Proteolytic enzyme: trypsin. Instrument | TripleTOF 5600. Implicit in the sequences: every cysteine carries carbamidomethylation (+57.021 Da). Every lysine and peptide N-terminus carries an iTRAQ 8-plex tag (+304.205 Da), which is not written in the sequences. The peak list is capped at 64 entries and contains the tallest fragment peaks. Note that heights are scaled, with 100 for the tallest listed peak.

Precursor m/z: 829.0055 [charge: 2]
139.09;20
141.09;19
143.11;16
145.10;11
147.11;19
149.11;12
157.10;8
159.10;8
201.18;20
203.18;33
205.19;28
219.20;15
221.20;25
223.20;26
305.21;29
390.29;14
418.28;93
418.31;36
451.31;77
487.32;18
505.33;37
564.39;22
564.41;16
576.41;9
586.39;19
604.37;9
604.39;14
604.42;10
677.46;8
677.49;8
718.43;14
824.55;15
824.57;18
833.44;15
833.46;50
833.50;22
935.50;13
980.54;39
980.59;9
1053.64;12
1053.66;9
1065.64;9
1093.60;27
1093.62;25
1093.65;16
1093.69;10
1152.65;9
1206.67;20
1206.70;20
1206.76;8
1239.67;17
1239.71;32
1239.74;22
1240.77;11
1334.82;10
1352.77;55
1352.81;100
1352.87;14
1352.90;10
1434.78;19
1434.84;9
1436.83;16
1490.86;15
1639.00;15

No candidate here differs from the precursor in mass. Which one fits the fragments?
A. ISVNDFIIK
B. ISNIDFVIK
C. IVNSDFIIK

Chosen: A (ISVNDFIIK). The b and y ion matches total 13 for A, 6 for B and 10 for C.

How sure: very high, 99%
What each peak is: 451.31 = y1, 487.32 = b2-H2O, 505.33 = b2, 564.41 = y2, 576.41 = a3, 586.39 = b3-H2O, 604.39 = b3, 677.49 = y3, 718.43 = b4, 824.55 = y4, 833.46 = b5, 980.54 = b6, 1053.64 = y6, 1093.62 = b7, 1206.70 = b8, 1239.74 = y8